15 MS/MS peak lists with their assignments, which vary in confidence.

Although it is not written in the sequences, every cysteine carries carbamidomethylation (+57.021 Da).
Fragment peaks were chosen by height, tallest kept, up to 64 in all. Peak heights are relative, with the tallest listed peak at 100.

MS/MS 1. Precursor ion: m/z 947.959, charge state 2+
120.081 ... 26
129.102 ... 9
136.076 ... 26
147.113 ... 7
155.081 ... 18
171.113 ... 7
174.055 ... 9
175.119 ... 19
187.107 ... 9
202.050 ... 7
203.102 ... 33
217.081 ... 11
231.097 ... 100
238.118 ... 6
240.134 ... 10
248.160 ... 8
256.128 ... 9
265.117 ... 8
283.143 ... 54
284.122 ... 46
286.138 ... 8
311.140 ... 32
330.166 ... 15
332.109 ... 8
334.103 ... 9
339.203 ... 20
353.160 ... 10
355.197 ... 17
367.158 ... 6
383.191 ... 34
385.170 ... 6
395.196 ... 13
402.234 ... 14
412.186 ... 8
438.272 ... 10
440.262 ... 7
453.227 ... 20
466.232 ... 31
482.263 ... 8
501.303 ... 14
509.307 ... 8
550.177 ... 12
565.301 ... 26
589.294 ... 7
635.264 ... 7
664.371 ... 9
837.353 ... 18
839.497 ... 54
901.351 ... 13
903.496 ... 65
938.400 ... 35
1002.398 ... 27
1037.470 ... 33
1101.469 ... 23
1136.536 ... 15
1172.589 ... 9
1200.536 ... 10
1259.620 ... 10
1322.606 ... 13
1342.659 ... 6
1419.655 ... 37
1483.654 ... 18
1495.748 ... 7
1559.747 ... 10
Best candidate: TEVSEDW(diox)LPAAVVAM(ox)TK (good)
Explained intensity: 39% | Backbone bonds with an ion: 9 of 16
Annotated peaks: 129.102 (y1-H2O), 147.113 (y1), 203.102 (a2), 231.097 (b2), 240.134 (PAA internal), 248.160 (y2), 330.166 (b3), 332.109 (SED internal), 339.203 (PAAV internal), 395.196 (y3), 402.234 (y4-CH4SO), 438.272 (PAAVV internal), 466.232 (y4), 501.303 (y5-CH4SO), 509.307 (PAAVVA internal), 550.177 (SEDW(diox) internal), 565.301 (y5), 664.371 (y6), 839.497 (y9-CH4SO), 903.496 (y9)

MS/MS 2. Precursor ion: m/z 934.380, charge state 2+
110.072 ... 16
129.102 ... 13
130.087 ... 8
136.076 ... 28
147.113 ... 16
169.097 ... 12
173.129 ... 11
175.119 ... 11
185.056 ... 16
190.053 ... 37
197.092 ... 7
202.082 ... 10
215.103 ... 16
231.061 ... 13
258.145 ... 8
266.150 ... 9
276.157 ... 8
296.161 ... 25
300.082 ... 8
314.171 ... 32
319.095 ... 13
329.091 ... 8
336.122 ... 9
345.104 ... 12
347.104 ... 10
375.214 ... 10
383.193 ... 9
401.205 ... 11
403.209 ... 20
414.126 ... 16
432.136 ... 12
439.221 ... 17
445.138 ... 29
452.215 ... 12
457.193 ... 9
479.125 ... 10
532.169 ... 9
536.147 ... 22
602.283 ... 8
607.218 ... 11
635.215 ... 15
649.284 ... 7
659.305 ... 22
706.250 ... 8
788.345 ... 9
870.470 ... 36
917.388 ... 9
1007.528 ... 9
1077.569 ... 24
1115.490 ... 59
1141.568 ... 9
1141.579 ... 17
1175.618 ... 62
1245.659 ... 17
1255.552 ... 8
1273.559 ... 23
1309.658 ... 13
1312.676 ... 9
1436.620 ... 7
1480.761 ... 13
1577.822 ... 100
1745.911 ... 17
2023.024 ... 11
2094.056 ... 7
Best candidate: N(deam)DNSYGTPTEEGYYEK (firm)
Explained intensity: 28% | Backbone bonds with an ion: 12 of 15
Annotated peaks: 129.102 (y1-H2O), 130.087 (y1-NH3), 136.076 (imm. Y), 147.113 (y1), 231.061 (b2), 258.145 (y2-H2O), 276.157 (y2), 345.104 (b3), 414.126 (b4-H2O), 432.136 (b4), 439.221 (y3), 457.193 (PTEE internal), 602.283 (y4), 659.305 (y5), 788.345 (y6), 917.388 (y7), 1115.490 (y9), 1255.552 (y11-H2O), 1273.559 (y11), 1436.620 (y12)

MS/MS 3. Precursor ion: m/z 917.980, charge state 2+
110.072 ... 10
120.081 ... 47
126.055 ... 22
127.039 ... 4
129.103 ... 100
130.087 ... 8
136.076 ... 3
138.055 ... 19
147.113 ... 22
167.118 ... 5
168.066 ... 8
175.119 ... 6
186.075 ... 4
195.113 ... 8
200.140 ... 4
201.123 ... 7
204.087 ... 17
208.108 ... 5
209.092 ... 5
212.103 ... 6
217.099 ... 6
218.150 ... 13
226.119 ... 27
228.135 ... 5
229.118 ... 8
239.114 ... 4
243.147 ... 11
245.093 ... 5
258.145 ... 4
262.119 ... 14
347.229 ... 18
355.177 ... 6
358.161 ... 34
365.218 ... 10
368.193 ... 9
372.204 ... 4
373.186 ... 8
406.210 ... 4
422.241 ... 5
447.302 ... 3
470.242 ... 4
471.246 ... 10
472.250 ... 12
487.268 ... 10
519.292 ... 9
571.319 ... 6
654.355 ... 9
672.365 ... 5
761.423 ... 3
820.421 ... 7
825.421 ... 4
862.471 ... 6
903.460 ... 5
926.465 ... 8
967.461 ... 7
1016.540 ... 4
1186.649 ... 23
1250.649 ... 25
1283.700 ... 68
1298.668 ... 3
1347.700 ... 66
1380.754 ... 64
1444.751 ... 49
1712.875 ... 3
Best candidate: FNKPPPNITAEM(ox)LFAK via the M+1 peak (firm)
Explained intensity: 64% | Backbone bonds with an ion: 9 of 15
Annotated peaks: 120.081 (imm. F), 129.103 (y1-H2O), 130.087 (y1-NH3), 147.113 (y1), 200.140 (y2-H2O), 201.123 (y2-NH3), 218.150 (y2), 245.093 (b2-NH3), 262.119 (b2), 365.218 (y3), 372.204 (b3-H2O), 373.186 (b3-NH3), 406.210 (PPPN internal), 422.241 (PPNI internal), 470.242 (b4-NH3), 487.268 (b4), 519.292 (PPPNI internal), 761.423 (y7-CH4SO), 825.421 (y7), 862.471 (y8-CH4SO), 926.465 (y8), 1186.649 (y11-CH4SO), 1250.649 (y11), 1283.700 (y12-CH4SO), 1347.700 (y12), 1380.754 (y13-CH4SO), 1444.751 (y13)

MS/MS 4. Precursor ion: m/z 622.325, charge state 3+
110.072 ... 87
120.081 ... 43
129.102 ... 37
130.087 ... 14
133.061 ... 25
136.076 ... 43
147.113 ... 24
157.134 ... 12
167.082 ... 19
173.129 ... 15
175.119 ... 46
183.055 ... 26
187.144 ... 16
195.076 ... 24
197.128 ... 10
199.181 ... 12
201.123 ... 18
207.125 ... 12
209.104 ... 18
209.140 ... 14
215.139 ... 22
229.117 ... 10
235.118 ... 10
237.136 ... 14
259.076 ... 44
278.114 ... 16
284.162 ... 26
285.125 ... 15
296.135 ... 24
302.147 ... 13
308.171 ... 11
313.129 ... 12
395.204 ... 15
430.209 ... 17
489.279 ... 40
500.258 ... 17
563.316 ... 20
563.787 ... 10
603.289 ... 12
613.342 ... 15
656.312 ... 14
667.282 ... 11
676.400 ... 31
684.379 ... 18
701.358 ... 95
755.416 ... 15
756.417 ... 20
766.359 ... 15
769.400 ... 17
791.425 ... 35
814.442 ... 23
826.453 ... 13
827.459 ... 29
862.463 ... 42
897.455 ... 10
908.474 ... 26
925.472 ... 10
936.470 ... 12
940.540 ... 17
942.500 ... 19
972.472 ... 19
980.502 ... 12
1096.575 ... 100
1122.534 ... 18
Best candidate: QMLSAHVPHADLSTLSR via the M+2 peak (good)
Explained intensity: 27% | Backbone bonds with an ion: 6 of 16
Annotated peaks: 110.072 (imm. H), 175.119 (y1), 296.135 (SAH internal), 308.171 (AHV internal), 395.204 (SAHV internal), 563.316 (y5), 676.400 (y6), 791.425 (y7), 862.463 (y8), 1096.575 (y10)

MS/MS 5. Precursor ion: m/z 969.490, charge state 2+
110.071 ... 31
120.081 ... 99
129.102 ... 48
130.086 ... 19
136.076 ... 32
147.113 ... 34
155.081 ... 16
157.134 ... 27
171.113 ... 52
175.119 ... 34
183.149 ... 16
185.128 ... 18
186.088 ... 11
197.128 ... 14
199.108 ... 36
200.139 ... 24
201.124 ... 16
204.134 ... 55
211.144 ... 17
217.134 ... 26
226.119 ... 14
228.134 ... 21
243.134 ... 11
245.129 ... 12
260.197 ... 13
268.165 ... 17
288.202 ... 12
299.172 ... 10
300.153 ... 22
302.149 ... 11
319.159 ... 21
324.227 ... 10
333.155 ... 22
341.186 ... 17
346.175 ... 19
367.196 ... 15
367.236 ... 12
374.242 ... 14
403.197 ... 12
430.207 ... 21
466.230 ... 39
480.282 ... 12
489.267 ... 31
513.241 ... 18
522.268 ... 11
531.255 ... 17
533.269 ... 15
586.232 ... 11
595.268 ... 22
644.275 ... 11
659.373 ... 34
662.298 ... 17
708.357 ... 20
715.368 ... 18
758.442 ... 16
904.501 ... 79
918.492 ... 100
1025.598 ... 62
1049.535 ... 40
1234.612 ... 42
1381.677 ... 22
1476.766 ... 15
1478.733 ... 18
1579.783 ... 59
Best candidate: AIDSTMYMPGIVGLN(deam)NIK (good); else AIDSTMYMPGIVGLNN(deam)IK (speculative)
Same sequence; the site is what is uncertain.
Explained intensity: 22% | Backbone bonds with an ion: 9 of 17
Annotated peaks, assuming the first: 129.102 (y1-H2O), 130.086 (y1-NH3), 136.076 (imm. Y), 147.113 (y1), 157.134 (a2), 185.128 (b2), 260.197 (y2), 300.153 (b3), 374.242 (y3), 489.267 (y4), 659.373 (y6), 758.442 (y7), 1025.598 (y10)

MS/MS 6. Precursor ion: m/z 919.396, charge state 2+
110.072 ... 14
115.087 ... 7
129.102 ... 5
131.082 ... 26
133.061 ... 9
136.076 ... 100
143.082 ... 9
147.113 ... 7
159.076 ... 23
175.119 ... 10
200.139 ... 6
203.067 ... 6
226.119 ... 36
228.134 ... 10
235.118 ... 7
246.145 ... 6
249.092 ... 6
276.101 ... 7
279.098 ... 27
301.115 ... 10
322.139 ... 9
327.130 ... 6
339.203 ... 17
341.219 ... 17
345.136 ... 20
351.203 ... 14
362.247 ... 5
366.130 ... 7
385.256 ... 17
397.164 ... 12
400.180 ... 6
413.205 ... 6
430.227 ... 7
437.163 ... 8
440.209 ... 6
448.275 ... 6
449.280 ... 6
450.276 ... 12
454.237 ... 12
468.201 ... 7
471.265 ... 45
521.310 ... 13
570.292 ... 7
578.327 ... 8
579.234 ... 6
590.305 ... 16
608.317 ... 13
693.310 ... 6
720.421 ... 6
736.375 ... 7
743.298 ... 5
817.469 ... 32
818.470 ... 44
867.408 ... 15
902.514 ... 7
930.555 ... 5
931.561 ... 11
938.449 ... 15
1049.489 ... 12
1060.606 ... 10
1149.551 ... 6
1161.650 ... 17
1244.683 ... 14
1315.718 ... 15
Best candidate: SAYDSTM(ox)QAMQHPQIN (firm)
Explained intensity: 38% | Backbone bonds with an ion: 9 of 15
Annotated peaks: 110.072 (imm. H), 131.082 (a2), 133.061 (y1), 136.076 (imm. Y), 159.076 (b2), 228.134 (y2-H2O), 246.145 (y2), 322.139 (b3), 339.203 (PQI internal), 366.130 (YDS internal), 397.164 (MQH internal), 437.163 (b4), 454.237 (y4-NH3), 468.201 (AMQH internal), 608.317 (y5), 736.375 (y6), 867.408 (y7), 938.449 (y8), 1049.489 (y9-NH3), 1149.551 (y10-CH4SO)

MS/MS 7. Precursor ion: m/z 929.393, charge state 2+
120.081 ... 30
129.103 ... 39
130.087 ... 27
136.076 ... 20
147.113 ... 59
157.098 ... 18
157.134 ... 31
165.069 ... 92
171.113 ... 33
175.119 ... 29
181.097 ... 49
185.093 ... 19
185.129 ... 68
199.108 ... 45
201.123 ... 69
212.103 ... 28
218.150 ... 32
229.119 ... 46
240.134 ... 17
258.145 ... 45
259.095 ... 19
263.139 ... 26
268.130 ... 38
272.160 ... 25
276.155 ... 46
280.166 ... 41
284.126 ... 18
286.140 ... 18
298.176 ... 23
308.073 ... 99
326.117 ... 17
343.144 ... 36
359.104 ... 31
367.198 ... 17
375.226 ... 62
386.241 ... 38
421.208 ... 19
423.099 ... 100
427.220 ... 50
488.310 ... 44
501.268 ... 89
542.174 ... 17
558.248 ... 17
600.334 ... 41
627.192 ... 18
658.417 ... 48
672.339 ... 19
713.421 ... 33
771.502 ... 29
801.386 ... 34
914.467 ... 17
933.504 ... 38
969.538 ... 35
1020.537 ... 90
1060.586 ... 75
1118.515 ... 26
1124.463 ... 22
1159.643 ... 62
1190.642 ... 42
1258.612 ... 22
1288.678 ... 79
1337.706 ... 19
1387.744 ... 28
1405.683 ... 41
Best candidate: M(ox)CDFGISGYLVDS(ph)VAK (firm)
Explained intensity: 41% | Backbone bonds with an ion: 6 of 15
Annotated peaks: 120.081 (imm. F), 129.103 (y1-H2O), 130.087 (y1-NH3), 136.076 (imm. Y), 147.113 (y1), 201.123 (y2-NH3), 218.150 (y2), 240.134 (GIS-H2O internal), 258.145 (GIS internal), 308.073 (b2), 359.104 (b3-CH4SO), 386.241 (y4-H3PO4), 421.208 (ISGY internal), 423.099 (b3), 501.268 (y5-H3PO4), 600.334 (y6-H3PO4), 627.192 (b5), 713.421 (y7-H3PO4), 933.504 (y9-H3PO4), 1020.537 (y10-H3PO4), 1118.515 (y10), 1190.642 (y12-H3PO4), 1337.706 (y13-H3PO4)

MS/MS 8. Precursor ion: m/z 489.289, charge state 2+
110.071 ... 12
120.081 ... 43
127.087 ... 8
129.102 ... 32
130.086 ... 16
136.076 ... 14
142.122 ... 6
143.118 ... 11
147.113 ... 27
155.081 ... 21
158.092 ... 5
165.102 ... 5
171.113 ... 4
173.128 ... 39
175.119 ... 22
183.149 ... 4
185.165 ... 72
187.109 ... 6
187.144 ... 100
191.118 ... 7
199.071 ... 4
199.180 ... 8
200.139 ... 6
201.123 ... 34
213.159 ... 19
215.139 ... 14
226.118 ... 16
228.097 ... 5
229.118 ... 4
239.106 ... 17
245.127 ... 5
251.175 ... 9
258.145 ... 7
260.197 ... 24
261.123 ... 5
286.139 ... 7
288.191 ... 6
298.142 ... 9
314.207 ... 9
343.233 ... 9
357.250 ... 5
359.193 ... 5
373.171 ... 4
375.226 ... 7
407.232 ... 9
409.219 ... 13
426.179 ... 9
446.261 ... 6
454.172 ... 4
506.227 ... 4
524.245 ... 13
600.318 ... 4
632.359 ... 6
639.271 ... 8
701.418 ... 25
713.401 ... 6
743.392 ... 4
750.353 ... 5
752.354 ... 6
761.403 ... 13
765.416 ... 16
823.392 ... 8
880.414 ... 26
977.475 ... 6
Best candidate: LVSSAIM(ox)LK (firm)
Explained intensity: 29% | Backbone bonds with an ion: 4 of 8
Annotated peaks: 129.102 (y1-H2O), 130.086 (y1-NH3), 147.113 (y1), 185.165 (a2), 213.159 (b2), 260.197 (y2), 343.233 (y3-CH4SO), 359.193 (SSAI internal), 407.232 (y3), 701.418 (y7-CH4SO), 765.416 (y7)

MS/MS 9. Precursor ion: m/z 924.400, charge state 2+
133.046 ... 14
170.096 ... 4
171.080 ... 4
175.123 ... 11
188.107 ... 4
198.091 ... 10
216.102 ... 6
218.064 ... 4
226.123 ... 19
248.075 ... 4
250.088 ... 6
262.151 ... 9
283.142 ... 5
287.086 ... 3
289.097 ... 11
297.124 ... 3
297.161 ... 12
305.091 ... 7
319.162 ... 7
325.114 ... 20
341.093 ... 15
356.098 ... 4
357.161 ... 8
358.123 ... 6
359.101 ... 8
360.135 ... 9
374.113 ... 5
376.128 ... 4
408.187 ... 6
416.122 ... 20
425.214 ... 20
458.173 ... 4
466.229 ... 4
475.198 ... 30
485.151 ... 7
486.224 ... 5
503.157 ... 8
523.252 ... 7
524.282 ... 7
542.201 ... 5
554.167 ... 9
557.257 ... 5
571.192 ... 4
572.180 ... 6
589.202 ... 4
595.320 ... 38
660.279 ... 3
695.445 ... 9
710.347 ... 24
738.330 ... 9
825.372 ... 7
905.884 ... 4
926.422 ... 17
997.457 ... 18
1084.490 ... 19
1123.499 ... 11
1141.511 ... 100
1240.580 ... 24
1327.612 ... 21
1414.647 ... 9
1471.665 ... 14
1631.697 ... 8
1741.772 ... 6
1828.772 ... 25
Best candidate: QSCGSSVGSATDDAVYSR via the M+1 peak (firm)
Explained intensity: 54% | Backbone bonds with an ion: 15 of 17
Annotated peaks: 262.151 (y2), 305.091 (SCG internal), 359.101 (b3-NH3), 376.128 (b3), 408.187 (y3-NH3), 416.122 (b4-NH3), 425.214 (y3), 503.157 (b5-NH3), 524.282 (y4), 589.202 (b6-H2O), 595.320 (y5), 710.347 (y6), 825.372 (y7), 926.422 (y8), 997.457 (y9), 1084.490 (y10), 1123.499 (y11-H2O), 1141.511 (y11), 1240.580 (y12), 1327.612 (y13), 1414.647 (y14), 1471.665 (y15), 1631.697 (y16)

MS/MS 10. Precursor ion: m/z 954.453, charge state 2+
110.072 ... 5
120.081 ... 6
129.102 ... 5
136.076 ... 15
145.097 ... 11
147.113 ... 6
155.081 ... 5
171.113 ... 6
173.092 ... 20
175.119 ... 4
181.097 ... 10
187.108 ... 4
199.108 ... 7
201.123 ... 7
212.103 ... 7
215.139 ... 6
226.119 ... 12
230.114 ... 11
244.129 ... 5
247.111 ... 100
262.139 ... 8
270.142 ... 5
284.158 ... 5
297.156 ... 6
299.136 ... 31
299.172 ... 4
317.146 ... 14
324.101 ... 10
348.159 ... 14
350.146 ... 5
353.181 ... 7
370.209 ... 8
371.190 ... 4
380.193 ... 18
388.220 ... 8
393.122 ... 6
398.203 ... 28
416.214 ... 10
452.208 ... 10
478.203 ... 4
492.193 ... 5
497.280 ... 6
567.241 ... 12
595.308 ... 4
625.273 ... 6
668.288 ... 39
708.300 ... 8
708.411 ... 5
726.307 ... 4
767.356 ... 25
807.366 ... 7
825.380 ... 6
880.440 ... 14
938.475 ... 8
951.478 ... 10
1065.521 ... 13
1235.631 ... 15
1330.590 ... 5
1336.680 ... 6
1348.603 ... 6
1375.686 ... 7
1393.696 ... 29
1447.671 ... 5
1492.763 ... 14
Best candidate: YCSVLPHDQFTVITPM (good)
Explained intensity: 27% | Backbone bonds with an ion: 5 of 15
Annotated peaks: 110.072 (imm. H), 120.081 (imm. F), 136.076 (imm. Y), 247.111 (y2), 324.101 (b2), 348.159 (y3), 350.146 (PHD internal), 393.122 (b3-H2O), 478.203 (PHDQ internal), 492.193 (b4-H2O), 625.273 (PHDQF internal), 1330.590 (b11-H2O), 1348.603 (b11), 1447.671 (b12)

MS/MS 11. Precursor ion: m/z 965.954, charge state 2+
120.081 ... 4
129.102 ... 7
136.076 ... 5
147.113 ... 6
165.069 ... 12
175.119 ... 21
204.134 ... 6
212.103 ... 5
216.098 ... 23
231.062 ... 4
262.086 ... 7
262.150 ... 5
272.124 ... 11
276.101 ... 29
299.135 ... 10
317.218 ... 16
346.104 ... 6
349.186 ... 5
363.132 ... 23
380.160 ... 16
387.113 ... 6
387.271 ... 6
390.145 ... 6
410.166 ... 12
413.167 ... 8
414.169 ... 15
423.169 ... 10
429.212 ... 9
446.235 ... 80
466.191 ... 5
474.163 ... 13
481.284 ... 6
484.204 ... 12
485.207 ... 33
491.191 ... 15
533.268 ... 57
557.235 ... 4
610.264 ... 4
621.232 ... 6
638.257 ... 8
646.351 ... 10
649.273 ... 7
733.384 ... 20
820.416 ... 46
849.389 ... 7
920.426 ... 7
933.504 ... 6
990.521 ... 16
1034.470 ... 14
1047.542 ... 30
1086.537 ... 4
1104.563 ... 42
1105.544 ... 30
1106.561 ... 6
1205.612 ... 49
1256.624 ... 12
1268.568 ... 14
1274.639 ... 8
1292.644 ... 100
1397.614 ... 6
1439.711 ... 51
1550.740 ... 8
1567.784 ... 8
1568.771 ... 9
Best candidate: TNM(ox)QFSTGGGISSLSPSSR via the M+1 peak (firm)
Explained intensity: 72% | Backbone bonds with an ion: 17 of 18
Annotated peaks: 120.081 (imm. F), 175.119 (y1), 216.098 (b2), 262.086 (NM(ox) internal), 262.150 (y2), 272.124 (SPS internal), 276.101 (M(ox)Q internal), 299.135 (b3-CH4SO), 346.104 (b3-NH3), 349.186 (y3), 363.132 (b3), 390.145 (NM(ox)Q internal), 423.169 (M(ox)QF internal), 429.212 (y4-NH3), 446.235 (y4), 474.163 (b4-NH3), 491.191 (b4), 533.268 (y5), 610.264 (a5), 621.232 (b5-NH3), 638.257 (b5), 646.351 (y6), 733.384 (y7), 820.416 (y8), 849.389 (y17-NH3++), 933.504 (y9), 990.521 (y10), 1047.542 (y11), 1104.563 (y12), 1205.612 (y13), 1274.639 (y14-H2O), 1292.644 (y14), 1439.711 (y15), 1550.740 (y16-NH3), 1567.784 (y16)

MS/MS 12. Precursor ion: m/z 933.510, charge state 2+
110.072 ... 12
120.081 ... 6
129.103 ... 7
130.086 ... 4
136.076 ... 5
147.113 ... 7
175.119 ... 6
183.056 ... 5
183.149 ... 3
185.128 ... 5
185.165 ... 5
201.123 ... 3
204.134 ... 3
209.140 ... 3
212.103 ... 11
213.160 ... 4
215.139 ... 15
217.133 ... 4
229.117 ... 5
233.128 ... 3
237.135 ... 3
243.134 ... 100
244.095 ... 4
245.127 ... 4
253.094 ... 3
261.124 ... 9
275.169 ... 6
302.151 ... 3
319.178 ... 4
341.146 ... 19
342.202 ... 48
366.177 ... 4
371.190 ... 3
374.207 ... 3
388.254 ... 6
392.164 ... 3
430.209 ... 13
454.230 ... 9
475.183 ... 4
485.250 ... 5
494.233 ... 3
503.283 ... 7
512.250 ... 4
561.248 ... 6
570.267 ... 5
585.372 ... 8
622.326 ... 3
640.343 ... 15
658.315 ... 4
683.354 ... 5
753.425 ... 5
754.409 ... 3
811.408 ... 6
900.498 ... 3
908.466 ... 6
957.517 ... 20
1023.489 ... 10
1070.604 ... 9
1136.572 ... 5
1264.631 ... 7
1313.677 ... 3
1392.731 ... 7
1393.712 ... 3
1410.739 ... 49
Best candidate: LEVLPNEIGFLHDLQK via the M+1 peak (firm)
Explained intensity: 72% | Backbone bonds with an ion: 13 of 15
Annotated peaks: 110.072 (imm. H), 120.081 (imm. F), 129.103 (y1-H2O), 130.086 (y1-NH3), 147.113 (y1), 185.165 (VL-CO internal), 201.123 (EV-CO internal), 212.103 (PN internal), 213.160 (VL internal), 215.139 (a2), 229.117 (EV internal), 243.134 (b2), 244.095 (NE internal), 253.094 (HD internal), 275.169 (y2), 341.146 (PNE internal), 342.202 (b3), 366.177 (LHD internal), 388.254 (y3), 454.230 (LPNE internal), 494.233 (HDLQ internal), 503.283 (y4), 622.326 (y5-H2O), 640.343 (y5), 753.425 (y6), 900.498 (y7), 957.517 (y8), 1070.604 (y9), 1313.677 (y11), 1392.731 (y12-H2O), 1393.712 (y12-NH3), 1410.739 (y12)

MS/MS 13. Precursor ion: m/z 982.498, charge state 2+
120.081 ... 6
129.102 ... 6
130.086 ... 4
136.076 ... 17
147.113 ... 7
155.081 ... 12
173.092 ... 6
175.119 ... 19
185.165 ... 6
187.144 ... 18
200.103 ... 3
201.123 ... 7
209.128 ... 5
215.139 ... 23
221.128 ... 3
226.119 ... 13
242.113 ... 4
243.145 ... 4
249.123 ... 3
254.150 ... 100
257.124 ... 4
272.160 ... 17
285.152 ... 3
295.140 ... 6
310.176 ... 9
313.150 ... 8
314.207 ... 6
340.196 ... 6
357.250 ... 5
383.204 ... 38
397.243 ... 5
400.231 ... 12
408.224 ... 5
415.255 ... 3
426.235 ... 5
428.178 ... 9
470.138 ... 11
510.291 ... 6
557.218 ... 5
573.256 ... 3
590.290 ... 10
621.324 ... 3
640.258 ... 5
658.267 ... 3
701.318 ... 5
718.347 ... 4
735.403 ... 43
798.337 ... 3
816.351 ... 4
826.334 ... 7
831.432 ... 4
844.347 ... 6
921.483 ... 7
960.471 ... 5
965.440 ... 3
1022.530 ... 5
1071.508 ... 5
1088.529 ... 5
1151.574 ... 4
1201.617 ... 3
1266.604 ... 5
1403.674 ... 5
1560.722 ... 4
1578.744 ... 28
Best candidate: ATVIPGSADETWPQSIYK via the M+1 peak (firm)
Explained intensity: 57% | Backbone bonds with an ion: 11 of 17
Annotated peaks: 129.102 (y1-H2O), 130.086 (y1-NH3), 136.076 (imm. Y), 147.113 (y1), 155.081 (b2-H2O), 173.092 (b2), 201.123 (TV internal), 226.119 (PQ internal), 242.113 (PGS internal), 254.150 (b3-H2O), 272.160 (b3), 295.140 (PQS-H2O internal), 310.176 (y2), 313.150 (PQS internal), 314.207 (TVI internal), 426.235 (PQSI internal), 428.178 (PGSAD internal), 510.291 (y4), 557.218 (PGSADE internal), 621.324 (y5-NH3), 735.403 (y6), 921.483 (y7), 1022.530 (y8), 1151.574 (y9), 1266.604 (y10), 1560.722 (y14-H2O), 1578.744 (y14)

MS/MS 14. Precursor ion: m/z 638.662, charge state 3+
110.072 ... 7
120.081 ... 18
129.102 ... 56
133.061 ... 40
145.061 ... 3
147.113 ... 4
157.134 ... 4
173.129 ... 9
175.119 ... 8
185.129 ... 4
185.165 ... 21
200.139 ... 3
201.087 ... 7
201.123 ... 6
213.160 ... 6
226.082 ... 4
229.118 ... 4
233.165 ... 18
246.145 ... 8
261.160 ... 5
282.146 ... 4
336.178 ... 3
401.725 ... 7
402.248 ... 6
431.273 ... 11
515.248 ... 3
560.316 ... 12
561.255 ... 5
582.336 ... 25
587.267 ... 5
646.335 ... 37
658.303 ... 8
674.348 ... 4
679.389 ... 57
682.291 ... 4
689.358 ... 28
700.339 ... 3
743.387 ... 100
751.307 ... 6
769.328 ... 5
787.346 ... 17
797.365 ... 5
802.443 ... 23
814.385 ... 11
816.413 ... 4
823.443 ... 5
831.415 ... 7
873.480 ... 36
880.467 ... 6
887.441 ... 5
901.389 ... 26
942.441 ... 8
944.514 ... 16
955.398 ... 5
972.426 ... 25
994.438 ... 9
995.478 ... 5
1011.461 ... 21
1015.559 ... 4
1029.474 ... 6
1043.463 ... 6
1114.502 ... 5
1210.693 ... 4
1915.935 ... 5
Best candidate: LVKPTTTNN(deam)GGSPPM(ox)GAVR (fair); else LVKPTTTN(deam)NGGSPPM(ox)GAVR (speculative)
Same sequence; the site is what is uncertain.
Annotated peaks, assuming the first: 175.119 (y1), 185.165 (a2), 213.160 (b2), 282.146 (SPP internal), 402.248 (y4), 515.248 (PTTTN internal), 582.336 (y6-CH4SO), 587.267 (y12++), 646.335 (y6), 674.348 (b14-H2O++), 679.389 (y7-CH4SO), 743.387 (y7), 823.443 (y9-CH4SO), 880.467 (y10-CH4SO), 887.441 (y9)

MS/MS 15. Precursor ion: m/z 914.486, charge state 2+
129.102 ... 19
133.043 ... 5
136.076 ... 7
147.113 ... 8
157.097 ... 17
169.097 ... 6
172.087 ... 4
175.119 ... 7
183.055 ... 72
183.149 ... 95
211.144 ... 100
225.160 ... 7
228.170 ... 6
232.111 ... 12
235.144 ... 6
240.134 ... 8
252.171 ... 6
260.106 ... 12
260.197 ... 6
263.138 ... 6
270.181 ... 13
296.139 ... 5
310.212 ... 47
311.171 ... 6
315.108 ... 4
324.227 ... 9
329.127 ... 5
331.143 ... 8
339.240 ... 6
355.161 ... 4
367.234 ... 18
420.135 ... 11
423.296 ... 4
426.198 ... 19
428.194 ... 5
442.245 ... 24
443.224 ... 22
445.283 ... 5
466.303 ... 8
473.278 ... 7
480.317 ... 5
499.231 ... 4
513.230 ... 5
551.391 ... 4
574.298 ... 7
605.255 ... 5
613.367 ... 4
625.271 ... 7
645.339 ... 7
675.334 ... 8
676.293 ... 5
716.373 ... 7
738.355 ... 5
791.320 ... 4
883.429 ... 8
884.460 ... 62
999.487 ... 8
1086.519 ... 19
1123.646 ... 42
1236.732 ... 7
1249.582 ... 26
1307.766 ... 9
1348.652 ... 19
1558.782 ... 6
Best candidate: CVCVALPAQITPLLDR via the M+2 peak (fair)
Annotated peaks: 133.043 (a1), 175.119 (y1), 232.111 (a2), 260.106 (b2), 420.135 (b3), 613.367 (y5), 1123.646 (y10), 1236.732 (y11), 1307.766 (y12)

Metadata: The study's record names Spodoptera frugiperda and Trichoplusia ni. The peptides result from digestion with trypsin. Multiply charged fragments may be listed at their singly charged m/z, since the data were charge-deconvoluted.